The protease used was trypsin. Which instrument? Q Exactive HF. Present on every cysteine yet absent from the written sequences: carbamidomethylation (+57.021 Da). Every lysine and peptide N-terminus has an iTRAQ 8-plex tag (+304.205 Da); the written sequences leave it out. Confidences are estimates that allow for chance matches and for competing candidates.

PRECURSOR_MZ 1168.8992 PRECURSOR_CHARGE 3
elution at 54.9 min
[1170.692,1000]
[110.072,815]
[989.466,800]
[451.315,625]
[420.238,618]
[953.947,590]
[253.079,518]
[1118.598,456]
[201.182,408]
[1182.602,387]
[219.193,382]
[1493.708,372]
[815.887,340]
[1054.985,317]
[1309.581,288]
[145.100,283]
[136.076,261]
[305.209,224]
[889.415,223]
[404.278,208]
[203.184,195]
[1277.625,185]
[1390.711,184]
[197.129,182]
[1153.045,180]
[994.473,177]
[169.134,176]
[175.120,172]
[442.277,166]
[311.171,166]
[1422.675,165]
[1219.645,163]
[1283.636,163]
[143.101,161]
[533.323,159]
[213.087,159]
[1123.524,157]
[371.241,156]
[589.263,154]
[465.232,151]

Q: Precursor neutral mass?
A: 3503.676 Da, the result of (m/z minus 1.00728) times 3.

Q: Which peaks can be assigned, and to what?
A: immonium H (110.072) | int PV-CO (169.134) | int PV (197.129) | b1 (420.238) | y1 (451.315) | y5++ (465.232) | b2 (533.323) | b12++ (815.887) | b13++ (889.415) | b14++ (953.947) | b15++ (989.466) | b6 (994.473) | b16++ (1054.985) | y8-CH4SO (1118.598) | b7 (1123.524) | b18-H2O++ (1153.045) | y8 (1182.602) | y9-CH4SO (1219.645) | y9 (1283.636) | b9 (1309.581) | b10 (1422.675) | b11 (1493.708)

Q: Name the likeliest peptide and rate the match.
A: DLSNMEEGEIAHFEAMLTPVGDESM[Oxidation]K
Probability correct: 99%

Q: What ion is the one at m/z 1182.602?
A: Ion: y8. m/z: 1182.602. Corresponds to the last 8 residues (PVGDESMK), charge 1+.

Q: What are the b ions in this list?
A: b1, b2, b6, b7, b9, b10, b11, b12, b13, b14, b15 and b16.

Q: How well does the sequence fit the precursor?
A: The computed m/z is 1168.8979; the error is therefore +1.1 ppm.